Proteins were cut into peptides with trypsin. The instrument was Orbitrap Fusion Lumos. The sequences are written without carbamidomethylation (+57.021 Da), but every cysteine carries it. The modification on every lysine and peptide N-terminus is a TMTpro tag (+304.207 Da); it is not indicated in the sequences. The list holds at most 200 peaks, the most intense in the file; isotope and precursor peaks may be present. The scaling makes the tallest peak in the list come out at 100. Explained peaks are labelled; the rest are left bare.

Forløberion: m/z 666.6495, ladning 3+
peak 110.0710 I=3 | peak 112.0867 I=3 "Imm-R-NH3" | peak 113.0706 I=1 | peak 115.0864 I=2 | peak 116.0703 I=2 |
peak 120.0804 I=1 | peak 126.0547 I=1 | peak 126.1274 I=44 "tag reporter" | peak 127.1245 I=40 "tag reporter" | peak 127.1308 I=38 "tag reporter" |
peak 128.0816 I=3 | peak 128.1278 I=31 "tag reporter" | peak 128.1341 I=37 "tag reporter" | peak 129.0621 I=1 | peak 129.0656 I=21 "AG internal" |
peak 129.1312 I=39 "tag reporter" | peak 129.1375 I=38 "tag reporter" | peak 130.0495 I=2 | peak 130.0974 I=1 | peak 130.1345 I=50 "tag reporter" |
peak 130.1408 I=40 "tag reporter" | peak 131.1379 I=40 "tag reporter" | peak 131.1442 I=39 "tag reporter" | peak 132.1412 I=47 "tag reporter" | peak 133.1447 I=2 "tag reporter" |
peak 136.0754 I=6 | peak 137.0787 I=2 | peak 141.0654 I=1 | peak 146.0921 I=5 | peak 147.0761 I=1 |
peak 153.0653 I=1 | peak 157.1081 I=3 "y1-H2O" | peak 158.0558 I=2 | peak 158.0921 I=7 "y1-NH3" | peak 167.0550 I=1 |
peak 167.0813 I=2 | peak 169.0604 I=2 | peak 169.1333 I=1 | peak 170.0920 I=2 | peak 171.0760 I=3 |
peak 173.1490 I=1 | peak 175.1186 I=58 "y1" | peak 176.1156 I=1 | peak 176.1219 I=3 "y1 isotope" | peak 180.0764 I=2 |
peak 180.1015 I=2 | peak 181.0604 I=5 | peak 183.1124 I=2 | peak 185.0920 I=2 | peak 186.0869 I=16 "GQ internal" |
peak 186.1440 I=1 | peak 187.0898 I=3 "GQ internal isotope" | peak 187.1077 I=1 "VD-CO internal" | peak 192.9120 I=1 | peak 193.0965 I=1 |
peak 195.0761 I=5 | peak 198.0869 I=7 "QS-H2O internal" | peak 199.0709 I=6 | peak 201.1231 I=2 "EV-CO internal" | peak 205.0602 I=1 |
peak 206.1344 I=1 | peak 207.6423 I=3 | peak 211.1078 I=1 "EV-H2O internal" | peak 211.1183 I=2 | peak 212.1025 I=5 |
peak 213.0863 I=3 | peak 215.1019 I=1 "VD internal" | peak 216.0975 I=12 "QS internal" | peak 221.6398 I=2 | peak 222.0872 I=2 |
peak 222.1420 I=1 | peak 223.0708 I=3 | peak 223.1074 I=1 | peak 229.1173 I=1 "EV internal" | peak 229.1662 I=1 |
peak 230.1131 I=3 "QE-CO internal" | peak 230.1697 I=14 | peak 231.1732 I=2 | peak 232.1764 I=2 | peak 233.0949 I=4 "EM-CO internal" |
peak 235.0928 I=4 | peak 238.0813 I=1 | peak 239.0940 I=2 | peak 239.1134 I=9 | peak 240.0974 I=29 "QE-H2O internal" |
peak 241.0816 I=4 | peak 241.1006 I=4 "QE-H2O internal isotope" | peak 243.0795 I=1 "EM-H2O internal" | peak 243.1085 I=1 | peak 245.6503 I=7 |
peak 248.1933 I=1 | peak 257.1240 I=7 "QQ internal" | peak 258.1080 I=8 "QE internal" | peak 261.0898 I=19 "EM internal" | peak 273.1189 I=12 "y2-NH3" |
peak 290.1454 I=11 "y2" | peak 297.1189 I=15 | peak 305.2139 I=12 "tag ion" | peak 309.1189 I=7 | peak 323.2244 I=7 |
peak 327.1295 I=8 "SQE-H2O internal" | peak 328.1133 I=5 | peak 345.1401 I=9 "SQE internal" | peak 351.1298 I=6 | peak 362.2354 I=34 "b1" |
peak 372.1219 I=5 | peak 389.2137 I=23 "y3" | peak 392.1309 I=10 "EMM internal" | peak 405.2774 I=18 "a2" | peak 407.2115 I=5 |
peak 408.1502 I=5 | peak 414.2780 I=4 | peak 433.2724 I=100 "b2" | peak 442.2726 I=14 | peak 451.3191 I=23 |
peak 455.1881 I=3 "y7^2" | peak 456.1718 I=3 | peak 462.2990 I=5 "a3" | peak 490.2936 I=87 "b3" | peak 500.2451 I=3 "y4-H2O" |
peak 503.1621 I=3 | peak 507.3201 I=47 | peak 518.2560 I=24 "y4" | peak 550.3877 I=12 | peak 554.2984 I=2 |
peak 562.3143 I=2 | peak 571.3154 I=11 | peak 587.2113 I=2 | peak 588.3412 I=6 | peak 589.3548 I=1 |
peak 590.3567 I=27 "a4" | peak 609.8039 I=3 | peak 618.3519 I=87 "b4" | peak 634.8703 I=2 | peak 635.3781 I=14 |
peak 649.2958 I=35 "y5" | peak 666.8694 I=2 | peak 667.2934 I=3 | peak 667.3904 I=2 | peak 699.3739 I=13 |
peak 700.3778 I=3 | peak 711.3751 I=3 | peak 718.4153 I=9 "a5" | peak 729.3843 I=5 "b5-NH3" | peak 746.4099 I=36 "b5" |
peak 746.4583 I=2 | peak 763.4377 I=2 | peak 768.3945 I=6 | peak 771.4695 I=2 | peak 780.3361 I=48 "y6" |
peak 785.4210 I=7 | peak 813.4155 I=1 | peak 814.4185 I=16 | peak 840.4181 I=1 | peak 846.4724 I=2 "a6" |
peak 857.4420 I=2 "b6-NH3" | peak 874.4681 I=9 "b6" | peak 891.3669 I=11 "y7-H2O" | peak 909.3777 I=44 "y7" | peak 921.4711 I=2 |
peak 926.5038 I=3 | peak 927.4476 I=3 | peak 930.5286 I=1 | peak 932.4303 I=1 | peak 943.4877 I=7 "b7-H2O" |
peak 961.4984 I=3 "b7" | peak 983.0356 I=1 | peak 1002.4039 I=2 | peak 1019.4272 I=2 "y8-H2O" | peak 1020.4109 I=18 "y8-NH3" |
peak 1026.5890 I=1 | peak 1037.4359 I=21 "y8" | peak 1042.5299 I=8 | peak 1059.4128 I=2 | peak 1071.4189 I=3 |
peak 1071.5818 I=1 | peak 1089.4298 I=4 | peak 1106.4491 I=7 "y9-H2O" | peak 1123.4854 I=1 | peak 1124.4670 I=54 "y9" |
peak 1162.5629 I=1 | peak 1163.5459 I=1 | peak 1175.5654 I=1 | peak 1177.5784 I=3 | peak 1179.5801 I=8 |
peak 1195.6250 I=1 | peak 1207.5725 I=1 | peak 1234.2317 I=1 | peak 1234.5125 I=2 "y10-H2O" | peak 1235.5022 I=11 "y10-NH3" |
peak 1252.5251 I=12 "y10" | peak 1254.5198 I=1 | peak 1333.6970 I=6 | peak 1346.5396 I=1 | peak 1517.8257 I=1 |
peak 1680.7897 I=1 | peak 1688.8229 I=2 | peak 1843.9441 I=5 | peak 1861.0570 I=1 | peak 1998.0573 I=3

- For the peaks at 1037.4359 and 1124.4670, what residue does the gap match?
  Delta = 87.0311; match: serine (S) (residue mass 87.0320).

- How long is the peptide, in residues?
  Length: 15 residues.

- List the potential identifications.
  GAGQQQSQEMMEVDR (confident)

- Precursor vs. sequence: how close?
  The calculated m/z comes out at 666.6495, for an error of 0.0 ppm.

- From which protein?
  Protein phosphatase 1 regulatory subunit 7 (Ppp1r7, Q3UM45), residues 6 to 20.

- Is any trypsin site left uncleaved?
  Zero.